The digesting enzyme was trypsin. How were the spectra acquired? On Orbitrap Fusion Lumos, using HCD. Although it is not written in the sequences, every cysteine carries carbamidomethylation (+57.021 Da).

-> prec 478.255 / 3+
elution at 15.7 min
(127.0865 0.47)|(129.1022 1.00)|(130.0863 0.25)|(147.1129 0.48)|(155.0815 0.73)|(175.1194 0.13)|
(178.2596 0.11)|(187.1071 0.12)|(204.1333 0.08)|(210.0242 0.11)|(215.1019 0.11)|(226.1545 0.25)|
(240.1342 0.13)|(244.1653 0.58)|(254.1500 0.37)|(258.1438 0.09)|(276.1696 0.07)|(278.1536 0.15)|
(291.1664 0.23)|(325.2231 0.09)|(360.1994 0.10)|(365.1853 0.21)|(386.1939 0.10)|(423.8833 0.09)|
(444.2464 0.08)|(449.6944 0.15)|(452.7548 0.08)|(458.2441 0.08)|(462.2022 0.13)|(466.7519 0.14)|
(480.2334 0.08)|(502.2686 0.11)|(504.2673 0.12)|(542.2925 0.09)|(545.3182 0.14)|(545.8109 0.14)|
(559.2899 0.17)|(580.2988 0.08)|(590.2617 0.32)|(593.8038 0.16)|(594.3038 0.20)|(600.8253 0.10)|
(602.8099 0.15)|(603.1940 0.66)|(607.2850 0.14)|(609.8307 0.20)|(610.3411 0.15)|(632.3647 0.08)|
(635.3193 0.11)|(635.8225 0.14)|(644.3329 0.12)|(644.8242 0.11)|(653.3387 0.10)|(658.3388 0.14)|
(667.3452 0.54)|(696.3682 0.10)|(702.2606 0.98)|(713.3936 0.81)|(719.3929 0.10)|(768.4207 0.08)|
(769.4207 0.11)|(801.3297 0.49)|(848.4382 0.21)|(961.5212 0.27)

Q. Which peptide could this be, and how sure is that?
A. VDEKLESKDIEK
Certainty: 0.99

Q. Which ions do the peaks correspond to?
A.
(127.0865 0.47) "none"|(129.1022 1.00) "y(1)-H2O"|(130.0863 0.25) "y(1)-NH3"|(147.1129 0.48) "y(1)"|(155.0815 0.73) "none"|(175.1194 0.13) "none"|
(178.2596 0.11) "none"|(187.1071 0.12) "a(2)"|(204.1333 0.08) "none"|(210.0242 0.11) "none"|(215.1019 0.11) "b(2)"|(226.1545 0.25) "none"|
(240.1342 0.13) "none"|(244.1653 0.58) "none"|(254.1500 0.37) "none"|(258.1438 0.09) "y(2)-H2O"|(276.1696 0.07) "none"|(278.1536 0.15) "none"|
(291.1664 0.23) "none"|(325.2231 0.09) "none"|(360.1994 0.10) "y(6)^2"|(365.1853 0.21) "none"|(386.1939 0.10) "none"|(423.8833 0.09) "none"|
(444.2464 0.08) "int SKDI"|(449.6944 0.15) "none"|(452.7548 0.08) "none"|(458.2441 0.08) "none"|(462.2022 0.13) "none"|(466.7519 0.14) "none"|
(480.2334 0.08) "none"|(502.2686 0.11) "none"|(504.2673 0.12) "y(4)"|(542.2925 0.09) "none"|(545.3182 0.14) "y(9)^2"|(545.8109 0.14) "none"|
(559.2899 0.17) "none"|(580.2988 0.08) "none"|(590.2617 0.32) "none"|(593.8038 0.16) "none"|(594.3038 0.20) "none"|(600.8253 0.10) "y(10)-H2O^2"|
(602.8099 0.15) "none"|(603.1940 0.66) "none"|(607.2850 0.14) "none"|(609.8307 0.20) "y(10)^2"|(610.3411 0.15) "none"|(632.3647 0.08) "y(5)"|
(635.3193 0.11) "b(11)-NH3^2"|(635.8225 0.14) "b(11)-NH3^2 M+1"|(644.3329 0.12) "none"|(644.8242 0.11) "none"|(653.3387 0.10) "none"|(658.3388 0.14) "y(11)-H2O^2"|
(667.3452 0.54) "y(11)^2"|(696.3682 0.10) "none"|(702.2606 0.98) "none"|(713.3936 0.81) "none"|(719.3929 0.10) "y(6)"|(768.4207 0.08) "none"|
(769.4207 0.11) "none"|(801.3297 0.49) "none"|(848.4382 0.21) "y(7)"|(961.5212 0.27) "y(8)"

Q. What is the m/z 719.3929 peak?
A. Ion y(6) is the peak at m/z 719.3929: the last 6 residues (SKDIEK), charge 1+.

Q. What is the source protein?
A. Ribosome quality control complex subunit NEMF (Nemf, Q8CCP0), residues 213 to 224.